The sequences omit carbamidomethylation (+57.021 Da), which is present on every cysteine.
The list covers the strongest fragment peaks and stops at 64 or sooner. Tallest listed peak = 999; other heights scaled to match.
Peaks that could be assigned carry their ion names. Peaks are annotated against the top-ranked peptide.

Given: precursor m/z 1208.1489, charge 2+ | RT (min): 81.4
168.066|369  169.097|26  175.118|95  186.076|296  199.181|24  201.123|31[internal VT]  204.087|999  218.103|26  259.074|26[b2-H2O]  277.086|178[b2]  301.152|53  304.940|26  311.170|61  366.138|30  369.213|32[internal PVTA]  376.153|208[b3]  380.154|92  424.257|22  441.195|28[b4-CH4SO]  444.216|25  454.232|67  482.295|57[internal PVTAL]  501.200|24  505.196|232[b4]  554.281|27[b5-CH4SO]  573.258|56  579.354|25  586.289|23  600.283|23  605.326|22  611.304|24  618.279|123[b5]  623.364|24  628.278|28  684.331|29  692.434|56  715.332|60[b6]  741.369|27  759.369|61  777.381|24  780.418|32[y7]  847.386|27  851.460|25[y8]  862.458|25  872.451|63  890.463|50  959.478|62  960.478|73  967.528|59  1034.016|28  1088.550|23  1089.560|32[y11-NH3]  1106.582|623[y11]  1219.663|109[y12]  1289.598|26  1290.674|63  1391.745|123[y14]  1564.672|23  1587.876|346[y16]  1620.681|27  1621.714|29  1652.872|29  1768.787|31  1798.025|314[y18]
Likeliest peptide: M[+15.9949]EVELPLPVTALPGTATANAYIK
Chance of being right: 99%
PTMs: oxidation on M1; Elemental formula: C109H179N25O34S; Theoretical neutral mass: 2414.2767 Da; Precursor error: +2.7 ppm; Backbone bonds with an ion: 11 of 22; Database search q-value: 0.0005; Protein's organism: Dreissena polymorpha; Order not shown by the fragments: M1-E2, P8-V9, T10-A11, P13-T15, T17-K23

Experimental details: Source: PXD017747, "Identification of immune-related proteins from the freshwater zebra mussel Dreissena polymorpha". The sample was prepared from Dreissena polymorpha. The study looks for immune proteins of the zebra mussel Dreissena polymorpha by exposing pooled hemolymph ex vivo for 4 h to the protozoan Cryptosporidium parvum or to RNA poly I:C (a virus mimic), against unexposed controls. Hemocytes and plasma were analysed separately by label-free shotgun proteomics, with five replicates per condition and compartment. Digestion protease: trypsin. Mass spectrometer used: Q Exactive HF.